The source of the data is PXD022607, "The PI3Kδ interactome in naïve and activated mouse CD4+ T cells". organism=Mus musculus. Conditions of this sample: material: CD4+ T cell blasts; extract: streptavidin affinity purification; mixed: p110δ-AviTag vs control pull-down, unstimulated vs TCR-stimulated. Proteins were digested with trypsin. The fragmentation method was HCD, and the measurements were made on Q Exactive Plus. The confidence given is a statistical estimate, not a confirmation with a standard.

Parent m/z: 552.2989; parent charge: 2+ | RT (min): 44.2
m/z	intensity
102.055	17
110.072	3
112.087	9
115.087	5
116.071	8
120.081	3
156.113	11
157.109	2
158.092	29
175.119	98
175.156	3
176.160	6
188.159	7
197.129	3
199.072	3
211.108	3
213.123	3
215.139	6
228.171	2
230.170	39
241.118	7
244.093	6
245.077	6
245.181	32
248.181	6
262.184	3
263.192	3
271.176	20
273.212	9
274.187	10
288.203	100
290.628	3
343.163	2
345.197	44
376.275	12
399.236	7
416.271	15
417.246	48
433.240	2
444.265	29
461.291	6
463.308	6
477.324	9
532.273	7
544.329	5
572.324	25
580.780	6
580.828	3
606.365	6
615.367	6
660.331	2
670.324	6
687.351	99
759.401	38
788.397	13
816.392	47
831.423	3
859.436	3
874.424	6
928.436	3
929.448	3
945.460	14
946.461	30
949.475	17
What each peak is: 175.119 y1 +R, 288.203 y2 +L, 417.246 y3 +E, 532.273 y4 +D, 660.331 y5 +Q, 759.401 y6 +V, 345.197 b1 +[TMT6plex]-D, 444.265 b2 +V, 572.324 b3 +Q, 687.351 b4 +D, 816.392 b5 +E, 157.109 y1-H2O, 158.092 y1-NH3, 271.176 y2-NH3, 399.236 y3-H2O, 670.324 b4-NH3, 416.271 a2, 544.329 a3, 788.397 a5, 244.093 internal QD, 245.077 internal DE, 343.163 internal VQD, 102.055 Imm-E, 112.087 Imm-R-NH3, 230.170 intact tag
Candidate sequences:
1) [TMT6plex]-DVQDELR (confidence 99%)
Modified residues: a TMT 6/10/11-plex tag on the N-terminus; Chemical formula: C43[13C]4H79N12[15N]O17; Calculated monoisotopic mass: 1102.5821 Da; Error: +1.0 ppm; Intensity explained: 72%; Bonds covered: 6 of 6; Source protein: Structural maintenance of chromosomes protein 2 (Smc2, Q8CG48); Protein positions: 683-689; Protein's organism: Mus musculus; Residues whose order the peaks leave open: none